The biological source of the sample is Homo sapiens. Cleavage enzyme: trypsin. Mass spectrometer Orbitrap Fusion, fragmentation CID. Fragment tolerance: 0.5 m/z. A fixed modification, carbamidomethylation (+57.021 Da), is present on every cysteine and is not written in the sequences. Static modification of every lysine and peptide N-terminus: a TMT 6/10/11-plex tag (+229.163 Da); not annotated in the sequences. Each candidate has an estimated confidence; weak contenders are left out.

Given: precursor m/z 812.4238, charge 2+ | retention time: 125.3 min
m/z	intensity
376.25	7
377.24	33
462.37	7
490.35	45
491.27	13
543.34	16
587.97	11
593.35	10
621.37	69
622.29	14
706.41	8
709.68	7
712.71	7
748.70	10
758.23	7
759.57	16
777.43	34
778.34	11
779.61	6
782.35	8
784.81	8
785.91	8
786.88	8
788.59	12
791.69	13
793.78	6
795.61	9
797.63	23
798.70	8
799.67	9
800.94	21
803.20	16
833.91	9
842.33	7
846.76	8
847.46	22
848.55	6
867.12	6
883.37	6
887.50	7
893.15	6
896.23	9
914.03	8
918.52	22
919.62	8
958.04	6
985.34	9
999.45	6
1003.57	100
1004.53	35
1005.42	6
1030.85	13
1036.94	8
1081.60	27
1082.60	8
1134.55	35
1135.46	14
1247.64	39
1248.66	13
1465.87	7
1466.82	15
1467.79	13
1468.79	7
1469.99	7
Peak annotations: 543.34 y5, 706.41 y6, 777.43 y7, 1003.57 y9, 1134.55 y10, 1247.64 y11, 377.24 b1, 490.35 b2, 621.37 b3, 847.46 b5, 918.52 b6, 1081.60 b7, 462.37 a2, 593.35 a3, 491.27 b2 13C, 622.29 b3 13C, 778.34 y7 13C, 848.55 b5 13C, 919.62 b6 13C, 1004.53 y9 13C, 1082.60 b7 13C, 1135.46 y10 13C, 1248.66 y11 13C
Candidate peptides:
#1 FLMPEAYPSSPR (0.99)
PTMs: only the fixed ones | Molecular formula: C72[13C]4H115N16[15N]O20S | Monoisotopic mass: 1622.8330 Da | Precursor mass error: +0.1 ppm | Share of listed intensity explained: 61% | From protein: Signal-induced proliferation-associated 1-like protein 1 (SIPA1L1, O43166) | Protein positions: 153-164 | Observed mass: 1622.833 Da